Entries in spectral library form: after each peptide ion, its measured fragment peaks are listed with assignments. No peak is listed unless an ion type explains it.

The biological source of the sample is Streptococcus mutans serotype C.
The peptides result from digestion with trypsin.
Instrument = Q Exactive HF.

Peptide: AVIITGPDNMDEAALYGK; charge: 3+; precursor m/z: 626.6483
(130.086 33) y1-NH3
(136.075 99) immonium Y
(143.117 100) a2
(147.112 41) y1
(171.113 79) b2
(199.180 35) int. II-CO
(204.134 64) y2
(213.086 17) int. PD
(227.175 13) int. II
(284.196 70) b3
(327.128 14) int. PDN
(367.195 93) y3
(387.151 13) int. DEAA
(480.280 16) y4
(551.319 44) y5
(622.354 44) y6
(751.394 39) y7
(866.419 65) y8
Match probability: 0.99

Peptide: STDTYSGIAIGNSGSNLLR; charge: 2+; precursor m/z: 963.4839
(175.118 10) y1
(217.082 8) int. TD
(286.101 7) b3-H2O
(304.113 7) b3
(387.148 7) b4-H2O
(405.161 10) b4
(860.454 8) y8
(917.476 100) y9
(1030.569 73) y10
(1101.604 85) y11
(1214.687 10) y12
(1271.688 31) y13
(1358.737 45) y14
Match probability: 0.99

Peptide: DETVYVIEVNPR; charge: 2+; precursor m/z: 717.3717
(136.075 52) immonium Y
(175.119 57) y1
(201.123 25) int. TV
(217.081 18) a2
(245.077 30) b2
(328.114 64) b3-H2O
(346.124 20) b3
(485.278 22) y4
(614.327 16) y5
(727.407 65) y6
(826.471 51) y7
(989.540 100) y8
Match probability: 0.90